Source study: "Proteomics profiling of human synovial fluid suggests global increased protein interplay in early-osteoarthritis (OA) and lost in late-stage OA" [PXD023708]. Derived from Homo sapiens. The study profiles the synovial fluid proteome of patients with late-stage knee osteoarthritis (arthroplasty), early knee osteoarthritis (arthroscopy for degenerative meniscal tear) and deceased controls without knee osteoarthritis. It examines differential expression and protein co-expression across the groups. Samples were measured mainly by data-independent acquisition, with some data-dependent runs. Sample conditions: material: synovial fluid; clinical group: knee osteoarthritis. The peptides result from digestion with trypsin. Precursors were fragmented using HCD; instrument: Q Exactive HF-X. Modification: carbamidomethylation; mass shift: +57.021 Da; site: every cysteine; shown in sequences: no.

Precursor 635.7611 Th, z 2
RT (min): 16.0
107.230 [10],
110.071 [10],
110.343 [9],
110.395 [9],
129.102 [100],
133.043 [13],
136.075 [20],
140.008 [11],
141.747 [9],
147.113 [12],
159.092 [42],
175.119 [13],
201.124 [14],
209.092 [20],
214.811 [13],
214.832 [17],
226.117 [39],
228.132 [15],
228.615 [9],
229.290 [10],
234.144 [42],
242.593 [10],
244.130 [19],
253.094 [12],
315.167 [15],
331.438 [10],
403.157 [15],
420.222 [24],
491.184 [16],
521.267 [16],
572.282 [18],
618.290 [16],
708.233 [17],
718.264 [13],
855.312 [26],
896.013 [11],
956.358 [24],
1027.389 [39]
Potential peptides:
  DKATFGCHDGY: high, 99%
PTMs: only the fixed ones; Error: -0.6 ppm; Organism: Homo sapiens; Neutral mass: 1269.508 Da; Residues the ladder does not order: D1-K2, G6-C7, H8-Y11
Marked peaks: 110.071 [Imm-H] | 133.043 [Imm-C(cam)] | 136.075 [Imm-Y] | 226.117 [b2-H2O] | 244.130 [b2] | 315.167 [b3] | 491.184 [y4] | 708.233 [y6] | 855.312 [y7] | 956.358 [y8] | 1027.389 [y9]